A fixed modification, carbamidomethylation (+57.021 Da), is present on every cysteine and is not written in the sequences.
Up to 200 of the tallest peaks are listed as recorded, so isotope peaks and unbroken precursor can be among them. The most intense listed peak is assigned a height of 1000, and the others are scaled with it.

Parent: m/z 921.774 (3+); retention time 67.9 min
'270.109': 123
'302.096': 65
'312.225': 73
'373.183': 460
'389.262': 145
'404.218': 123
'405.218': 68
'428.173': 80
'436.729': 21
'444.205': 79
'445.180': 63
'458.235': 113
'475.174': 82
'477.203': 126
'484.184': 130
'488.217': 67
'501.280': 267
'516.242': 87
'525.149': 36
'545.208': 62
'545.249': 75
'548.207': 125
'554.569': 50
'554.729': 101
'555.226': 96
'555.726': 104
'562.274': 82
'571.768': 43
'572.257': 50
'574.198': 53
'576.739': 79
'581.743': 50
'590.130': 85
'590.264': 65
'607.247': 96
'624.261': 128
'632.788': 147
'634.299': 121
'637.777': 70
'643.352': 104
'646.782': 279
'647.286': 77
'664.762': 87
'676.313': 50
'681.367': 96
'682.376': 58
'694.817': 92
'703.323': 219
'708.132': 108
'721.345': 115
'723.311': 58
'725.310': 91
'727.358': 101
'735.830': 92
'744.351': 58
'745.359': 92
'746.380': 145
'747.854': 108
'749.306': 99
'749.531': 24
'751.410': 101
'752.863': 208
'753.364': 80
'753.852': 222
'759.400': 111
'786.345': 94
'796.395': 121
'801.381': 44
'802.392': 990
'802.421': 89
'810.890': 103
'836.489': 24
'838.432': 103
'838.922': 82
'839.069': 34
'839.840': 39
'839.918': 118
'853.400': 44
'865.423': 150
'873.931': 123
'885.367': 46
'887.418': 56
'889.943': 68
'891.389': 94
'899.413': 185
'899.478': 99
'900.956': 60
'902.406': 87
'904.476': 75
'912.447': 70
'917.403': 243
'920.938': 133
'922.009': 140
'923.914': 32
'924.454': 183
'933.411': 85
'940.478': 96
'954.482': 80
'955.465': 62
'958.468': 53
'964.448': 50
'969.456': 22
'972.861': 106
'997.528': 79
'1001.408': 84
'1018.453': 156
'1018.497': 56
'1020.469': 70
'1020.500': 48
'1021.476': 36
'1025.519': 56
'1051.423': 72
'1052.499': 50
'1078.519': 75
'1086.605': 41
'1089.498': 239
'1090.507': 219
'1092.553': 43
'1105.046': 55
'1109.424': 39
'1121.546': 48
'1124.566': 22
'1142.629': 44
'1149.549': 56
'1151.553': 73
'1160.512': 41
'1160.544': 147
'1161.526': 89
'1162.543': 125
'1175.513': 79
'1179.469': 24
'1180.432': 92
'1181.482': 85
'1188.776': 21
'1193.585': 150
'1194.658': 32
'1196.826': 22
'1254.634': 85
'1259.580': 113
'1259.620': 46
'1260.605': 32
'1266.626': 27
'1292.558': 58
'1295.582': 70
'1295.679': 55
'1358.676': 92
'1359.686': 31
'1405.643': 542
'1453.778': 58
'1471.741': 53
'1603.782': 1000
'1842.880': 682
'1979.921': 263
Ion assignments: y3 +QTR 404.218, y4 +P 501.280, y6 +PM[+15.9949] 745.359, y6 2+ 373.183, y7 +G 802.392, y8 +D 917.403, y9 +T 1018.453, y10 +A 1089.498, y10 2+ 545.249, y11 +A 1160.544, y12 +V 1259.580, y13 +V 1358.676, y14 +L 1471.741, b10 1051.423, b12 +GA 1179.469, b13 +I 1292.558, b14 +L 1405.643, b16 +VV 1603.782, y6-CH4SO 681.367, y6-H2O 727.358, y8-H2O 899.413, y11-H2O 2+ 571.768, y11-NH3 2+ 572.257, internal DGP 270.109, internal LVV 312.225, y3 isotope 405.218, y6-CH4SO isotope 682.376, y10 isotope 1090.507, y13 isotope 1359.686
Match: NMVTGAAQM[+31.9898]DGAILVVAATDGPM[+15.9949]PQTR, outside chance, 25%; alternatively NM[+31.9898]VTGAAQMDGAILVVAATDGPM[+15.9949]PQTR, outside chance, 10%

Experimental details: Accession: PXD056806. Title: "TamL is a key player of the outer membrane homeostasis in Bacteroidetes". The material is from Flavobacterium johnsoniae. Recorded for this sample: medium: CYE medium. The enzyme used for digestion was trypsin. The spectra were recorded on timsTOF Pro.